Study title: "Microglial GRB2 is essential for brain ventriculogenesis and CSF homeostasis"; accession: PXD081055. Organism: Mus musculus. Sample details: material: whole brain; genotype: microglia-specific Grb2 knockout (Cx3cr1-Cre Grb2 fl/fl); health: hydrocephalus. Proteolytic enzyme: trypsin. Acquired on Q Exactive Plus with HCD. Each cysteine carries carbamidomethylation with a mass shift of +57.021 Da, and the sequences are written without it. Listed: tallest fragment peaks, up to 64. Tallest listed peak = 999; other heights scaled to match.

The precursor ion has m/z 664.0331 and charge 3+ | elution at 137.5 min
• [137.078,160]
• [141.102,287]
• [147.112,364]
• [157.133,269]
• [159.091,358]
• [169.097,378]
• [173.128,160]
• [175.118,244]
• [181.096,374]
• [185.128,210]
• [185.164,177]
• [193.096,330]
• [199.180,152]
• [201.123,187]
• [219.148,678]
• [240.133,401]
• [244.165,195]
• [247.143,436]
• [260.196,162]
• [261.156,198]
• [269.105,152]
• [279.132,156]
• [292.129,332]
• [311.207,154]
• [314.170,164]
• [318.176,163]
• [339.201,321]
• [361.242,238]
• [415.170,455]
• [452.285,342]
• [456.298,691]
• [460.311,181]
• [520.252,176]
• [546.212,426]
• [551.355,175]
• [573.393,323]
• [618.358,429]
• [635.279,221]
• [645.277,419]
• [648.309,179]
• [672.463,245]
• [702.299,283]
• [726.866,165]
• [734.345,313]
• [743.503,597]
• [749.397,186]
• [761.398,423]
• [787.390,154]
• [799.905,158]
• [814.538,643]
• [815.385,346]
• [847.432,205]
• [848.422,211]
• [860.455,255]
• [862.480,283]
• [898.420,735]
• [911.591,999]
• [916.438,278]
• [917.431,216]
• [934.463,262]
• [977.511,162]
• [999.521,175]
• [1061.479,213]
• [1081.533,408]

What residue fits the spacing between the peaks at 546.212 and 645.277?
For a gap of 99.065, the match is valine (V), with residue mass 99.068.

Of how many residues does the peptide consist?
18 residues long.

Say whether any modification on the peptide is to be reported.
No modifications to list.

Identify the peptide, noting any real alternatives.
NYHMVGLTYPAAVIVTLK
P(correct): 99%

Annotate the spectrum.
147.11	y1+ +K
260.20	y2+ +L
361.24	y3+ +T
460.31	y4+ +V
573.39	y5+ +I
672.46	y6+ +V
743.50	y7+ +A
814.54	y8+ +A
911.59	y9+ +P
456.30	y9++
415.17	b3+ +NYH
546.21	b4+ +M
645.28	b5+ +V
702.30	b6+ +G
815.39	b7+ +L
916.44	b8+ +T
898.42	b8-H2O+
1061.48	b9-H2O+
787.39	a7+
240.13	PAA internal
339.20	PAAV internal
452.29	PAAVI internal
551.36	PAAVIV internal
Another precursor seems to contribute: GYMDLMPFINK (2+), giving y2+ 261.16, y5+ 618.36, y6+ 749.40, y7+ 862.48, y8+ 977.51